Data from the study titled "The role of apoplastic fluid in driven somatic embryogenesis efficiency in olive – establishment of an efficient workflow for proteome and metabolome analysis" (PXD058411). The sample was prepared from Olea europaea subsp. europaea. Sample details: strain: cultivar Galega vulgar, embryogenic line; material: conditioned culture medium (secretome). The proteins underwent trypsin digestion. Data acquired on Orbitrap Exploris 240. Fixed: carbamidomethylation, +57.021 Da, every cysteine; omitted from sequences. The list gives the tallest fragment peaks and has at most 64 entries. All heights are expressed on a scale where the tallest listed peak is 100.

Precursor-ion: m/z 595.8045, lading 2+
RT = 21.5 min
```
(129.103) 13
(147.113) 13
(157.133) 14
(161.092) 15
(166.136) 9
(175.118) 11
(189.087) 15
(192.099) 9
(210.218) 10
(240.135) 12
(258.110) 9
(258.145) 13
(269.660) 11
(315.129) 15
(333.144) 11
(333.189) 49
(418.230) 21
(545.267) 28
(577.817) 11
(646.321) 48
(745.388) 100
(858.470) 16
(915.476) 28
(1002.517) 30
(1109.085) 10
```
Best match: TSSGIVTPDGTR (confidence 99%)
Mods: none
Chemical formula: C48H83N15O20
Theoretical neutral mass: 1189.5939 Da
Precursor error: +0.5 ppm
Share of listed intensity explained: 77%
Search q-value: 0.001
Termini: one end was not made by the enzyme
Fragment annotation:
| m/z | ion |
|---|---|
| 161.092 | a2+ |
| 175.118 | y1+ |
| 189.087 | b2+ |
| 240.135 | int SGI-H2O |
| 258.110 | b3-H2O+ |
| 258.145 | int SGI |
| 315.129 | b4-H2O+ |
| 333.144 | b4+ |
| 333.189 | y3+ |
| 545.267 | y5+ |
| 646.321 | y6+ |
| 745.388 | y7+ |
| 858.470 | y8+ |
| 915.476 | y9+ |
| 1002.517 | y10+ |